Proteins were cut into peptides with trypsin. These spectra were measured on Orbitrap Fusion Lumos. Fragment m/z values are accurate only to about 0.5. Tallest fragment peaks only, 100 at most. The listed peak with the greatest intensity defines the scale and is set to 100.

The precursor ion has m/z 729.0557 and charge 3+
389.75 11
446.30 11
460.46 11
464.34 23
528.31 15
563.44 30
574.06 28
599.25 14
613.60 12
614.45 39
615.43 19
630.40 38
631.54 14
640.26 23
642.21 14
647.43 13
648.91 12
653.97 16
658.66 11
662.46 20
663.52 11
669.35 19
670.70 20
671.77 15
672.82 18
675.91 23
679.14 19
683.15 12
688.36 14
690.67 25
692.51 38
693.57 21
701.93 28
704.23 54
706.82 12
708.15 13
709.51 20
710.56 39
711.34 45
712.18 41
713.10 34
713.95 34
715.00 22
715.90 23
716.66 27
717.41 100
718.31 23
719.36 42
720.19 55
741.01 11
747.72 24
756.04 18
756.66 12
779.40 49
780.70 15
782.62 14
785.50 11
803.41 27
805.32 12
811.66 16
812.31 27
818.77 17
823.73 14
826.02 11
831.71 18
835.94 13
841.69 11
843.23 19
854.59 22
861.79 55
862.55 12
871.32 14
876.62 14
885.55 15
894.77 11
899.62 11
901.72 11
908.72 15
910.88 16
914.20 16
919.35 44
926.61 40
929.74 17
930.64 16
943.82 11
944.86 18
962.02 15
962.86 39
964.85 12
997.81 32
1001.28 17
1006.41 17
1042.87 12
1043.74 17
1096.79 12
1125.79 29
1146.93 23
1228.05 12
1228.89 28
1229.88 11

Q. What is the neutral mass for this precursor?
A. Result 2184.145 Da; calc: (m/z − 1.00728) × 3.

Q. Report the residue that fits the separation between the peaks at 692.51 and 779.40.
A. Delta = 86.89; match: serine (S) (residue mass 87.03).

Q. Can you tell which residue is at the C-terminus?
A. R (arginine).

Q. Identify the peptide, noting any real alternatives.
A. HQLLLLLEEGLFSEVDSSR (firm, 99%)

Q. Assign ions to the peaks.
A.
464.34,y4+
563.44,y5+
574.06,b10++
613.60,y11++
630.40,b11++
692.51,y6+
693.57,y6+ isotope
704.23,b12++
747.72,b13++
779.40,y7+
812.31,b14++
831.71,b7+
861.79,b15++
919.35,b16++
926.61,y8+
962.86,b17++
1006.41,b18++
1096.79,y10+
1146.93,b10+

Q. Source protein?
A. Chloride channel protein (SELMODRAFT_443196, D8RZE2), residues 659 to 677 (not unique: other genes encoding it, 1).

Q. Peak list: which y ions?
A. y4, y5, y6, y7, y8, y10 and y11.

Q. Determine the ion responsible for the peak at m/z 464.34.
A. At m/z 464.34 the ion is y4+, which denotes the last 4 residues (DSSR), charge 1+.

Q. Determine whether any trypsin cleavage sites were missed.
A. Missed sites: 0.